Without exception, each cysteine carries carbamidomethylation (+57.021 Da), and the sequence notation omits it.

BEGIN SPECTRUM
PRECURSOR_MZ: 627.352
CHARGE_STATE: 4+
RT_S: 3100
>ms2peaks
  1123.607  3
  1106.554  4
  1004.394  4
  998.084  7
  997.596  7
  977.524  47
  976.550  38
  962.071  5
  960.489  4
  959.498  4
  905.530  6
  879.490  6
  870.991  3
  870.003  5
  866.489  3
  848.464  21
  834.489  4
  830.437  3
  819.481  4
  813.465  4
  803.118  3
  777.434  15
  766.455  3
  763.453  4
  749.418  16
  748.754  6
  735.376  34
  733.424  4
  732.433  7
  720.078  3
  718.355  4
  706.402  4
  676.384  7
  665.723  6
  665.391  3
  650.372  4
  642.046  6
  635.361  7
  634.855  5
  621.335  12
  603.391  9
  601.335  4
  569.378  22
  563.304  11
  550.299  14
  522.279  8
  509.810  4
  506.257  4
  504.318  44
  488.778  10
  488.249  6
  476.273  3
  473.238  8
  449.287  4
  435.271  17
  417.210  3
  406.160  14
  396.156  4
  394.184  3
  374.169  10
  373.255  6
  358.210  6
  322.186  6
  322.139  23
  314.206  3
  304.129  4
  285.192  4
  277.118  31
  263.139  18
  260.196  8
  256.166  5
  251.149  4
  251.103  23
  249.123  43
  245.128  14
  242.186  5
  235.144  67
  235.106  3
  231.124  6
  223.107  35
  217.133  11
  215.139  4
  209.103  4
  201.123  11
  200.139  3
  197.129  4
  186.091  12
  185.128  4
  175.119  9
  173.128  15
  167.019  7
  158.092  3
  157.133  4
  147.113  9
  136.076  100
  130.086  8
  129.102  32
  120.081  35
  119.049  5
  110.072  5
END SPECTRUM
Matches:
1. VYSYALALKHANAKPFEVPFLK [0.99]
Theoretical neutral mass: 2505.3784 Da
Share of listed intensity explained: 47%
Species: Homo sapiens
Neutral mass: 2505.379 Da
Order not fixed by the main ion series: S3-Y4, H10-K14, P19-F20
Ions assigned: immonium H 110.072, immonium F 120.081, y1-H2O 129.102, y1-NH3 130.086, immonium Y 136.076, y1 147.113, a2 235.144, y2-H2O 242.186, b2-H2O 245.128, int. ALA 256.166, y2 260.196, b2 263.139, int. SYA-H2O 304.129, int. SYA 322.139, y6-NH3 2+ 358.210, int. PFE 374.169, int. HANA 394.184, int. PFEV 473.238, y8 2+ 488.778, y4 504.318, y5 603.391, y18 3+ 665.391, y18 3+ iso1 665.723, y6 732.433, y20 3+ 748.754, y13 2+ 749.418, y21 3+ 803.118, y14 2+ 813.465, y15 2+ 870.003, y7 879.490, y16 2+ 905.530, y17 2+ 962.071, y8 976.550, y18 2+ 997.596

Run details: The sample was sourced from Homo sapiens. Digestion enzyme: trypsin. Fragmentation = HCD.